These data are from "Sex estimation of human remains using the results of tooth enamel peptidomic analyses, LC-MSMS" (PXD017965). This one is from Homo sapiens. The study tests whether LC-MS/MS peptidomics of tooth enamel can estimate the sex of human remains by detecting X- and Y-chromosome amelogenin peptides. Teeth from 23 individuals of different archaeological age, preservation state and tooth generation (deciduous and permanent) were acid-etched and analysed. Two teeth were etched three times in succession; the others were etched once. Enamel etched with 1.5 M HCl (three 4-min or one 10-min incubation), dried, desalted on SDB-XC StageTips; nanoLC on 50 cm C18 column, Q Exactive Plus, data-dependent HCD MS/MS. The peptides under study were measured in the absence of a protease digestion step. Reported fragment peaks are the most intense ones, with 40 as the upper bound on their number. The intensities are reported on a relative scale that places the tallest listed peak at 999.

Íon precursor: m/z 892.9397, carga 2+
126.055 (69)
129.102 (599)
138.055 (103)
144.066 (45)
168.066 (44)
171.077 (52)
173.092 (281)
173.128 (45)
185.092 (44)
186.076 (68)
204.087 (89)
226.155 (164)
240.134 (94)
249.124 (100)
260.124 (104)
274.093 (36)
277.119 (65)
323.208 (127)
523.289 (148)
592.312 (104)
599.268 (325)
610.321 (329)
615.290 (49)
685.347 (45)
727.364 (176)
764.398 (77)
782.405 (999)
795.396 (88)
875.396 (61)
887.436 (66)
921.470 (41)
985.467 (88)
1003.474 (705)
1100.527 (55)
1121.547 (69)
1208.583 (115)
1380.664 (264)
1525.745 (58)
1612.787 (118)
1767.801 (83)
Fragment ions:
ion	m/z
y2 +PG	173.092
y3 +S	260.124
y7	685.347
y8 +P	782.405
y13	1380.664
b2 +FE	277.119
b8	1003.474
b9 +P	1100.527
b13	1525.745
b14 +S	1612.787
y8-H2O	764.398
b8-H2O	985.467
a2	249.124
int(SP)	185.092
int(KP)	226.155
int(PPK)	323.208
int(PPKAE)	523.289
int(PKEED)	599.268
int(PPKAES)	610.321
Candidates, best first:
#1 FEKPKEEDPPKAESPG - good, 90%
Mods: none
Theoretical neutral mass: 1783.8628 Da
Share of listed intensity explained: 66%
Bond coverage: 6 of 15
Residues the ladder does not order: F1-E2, P4-D8, P10-E13, P15-G16